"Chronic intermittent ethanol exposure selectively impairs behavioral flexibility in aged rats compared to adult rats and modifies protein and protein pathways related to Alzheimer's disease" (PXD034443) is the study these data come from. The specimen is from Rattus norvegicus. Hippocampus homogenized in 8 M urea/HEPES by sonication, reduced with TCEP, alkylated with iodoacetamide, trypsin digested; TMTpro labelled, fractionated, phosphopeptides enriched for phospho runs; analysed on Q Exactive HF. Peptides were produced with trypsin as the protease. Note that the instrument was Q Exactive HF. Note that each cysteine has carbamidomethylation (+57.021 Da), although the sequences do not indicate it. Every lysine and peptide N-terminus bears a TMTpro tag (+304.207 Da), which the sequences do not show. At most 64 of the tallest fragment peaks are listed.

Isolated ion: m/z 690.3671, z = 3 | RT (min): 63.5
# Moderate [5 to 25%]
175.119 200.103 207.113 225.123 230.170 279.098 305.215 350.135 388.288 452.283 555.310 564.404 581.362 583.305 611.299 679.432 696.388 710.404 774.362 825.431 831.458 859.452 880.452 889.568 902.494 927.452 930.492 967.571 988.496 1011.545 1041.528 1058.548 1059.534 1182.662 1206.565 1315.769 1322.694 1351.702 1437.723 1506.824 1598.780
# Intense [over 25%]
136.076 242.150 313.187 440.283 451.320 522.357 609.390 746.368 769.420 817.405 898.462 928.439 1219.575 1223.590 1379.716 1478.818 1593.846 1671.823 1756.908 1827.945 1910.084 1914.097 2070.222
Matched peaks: 451.32 [y1], 522.36 [y2], 609.39 [y3], 769.42 [y4], 898.46 [y5], 1011.55 [y6], 1058.55 [b6], 880.45 [y5-H2O], 1041.53 [b6-NH3], 350.14 [AYD internal], 136.08 [Imm-Y], 305.22 [intact tag]
Likeliest peptide: IQAYDYLECSAK
Confidence in the match: firm
Calculated mass: 2068.0796 Da
Error: -0.1 ppm
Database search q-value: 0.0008
Protein match: Rho-related GTP-binding protein RhoB (Rhob, P62747)
Position in protein: 151-162
Organism: Rattus norvegicus
Residues the ladder does not order: I1-Y6
Probable co-eluting peptide: KDDQSPLDIK [z=3] - 564.40 [y2], 679.43 [y3], 889.57 [y5], 967.57 [b3], 1182.66 [b5]